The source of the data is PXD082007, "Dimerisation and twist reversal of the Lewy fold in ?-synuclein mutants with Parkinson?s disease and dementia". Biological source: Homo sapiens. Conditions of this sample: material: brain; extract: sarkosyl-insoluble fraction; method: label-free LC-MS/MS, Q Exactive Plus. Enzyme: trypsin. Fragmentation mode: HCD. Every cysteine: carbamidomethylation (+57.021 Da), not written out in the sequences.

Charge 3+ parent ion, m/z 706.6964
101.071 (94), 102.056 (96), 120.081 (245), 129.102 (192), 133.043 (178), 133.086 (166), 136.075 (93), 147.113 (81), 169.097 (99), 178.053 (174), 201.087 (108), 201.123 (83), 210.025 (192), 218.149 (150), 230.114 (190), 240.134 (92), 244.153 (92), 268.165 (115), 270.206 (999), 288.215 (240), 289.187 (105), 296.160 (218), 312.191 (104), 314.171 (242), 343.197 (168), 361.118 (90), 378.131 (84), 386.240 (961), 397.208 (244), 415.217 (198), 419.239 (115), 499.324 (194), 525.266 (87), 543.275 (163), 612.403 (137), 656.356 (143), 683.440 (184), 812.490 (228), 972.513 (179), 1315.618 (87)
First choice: [+42.0106]-ASITQLFDDLCEALLPAAK
ID confidence: confident, 99%
Modifications: acetylation on the N-terminus; Molecular formula: C94H152N22O31S; Monoisotopic mass: 2117.0715 Da; Intensity explained: 69%; Bonds covered: 14 of 18; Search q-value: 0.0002; Protein match: Gamma-tubulin complex component 6 (TUBGCP6, Q96RT7)
Fragment annotation:
immonium Q 101.071
immonium E 102.056
immonium F 120.081
y1-H2O 129.102
immonium C(cam) 133.043
y1 147.113
internal-PA 169.097
b2 201.087
y2-NH3 201.123
y2 218.149
internal-TQ 230.114
internal-PAA 240.134
y3 289.187
b3-H2O 296.160
b3 314.171
internal-ITQ 343.197
internal-CEA 361.118
internal-FDD 378.131
y4 386.240
b4-H2O 397.208
b4 415.217
y5 499.324
b5-H2O 525.266
b5 543.275
y6 612.403
b6 656.356
y7 683.440
y8 812.490
y9 972.513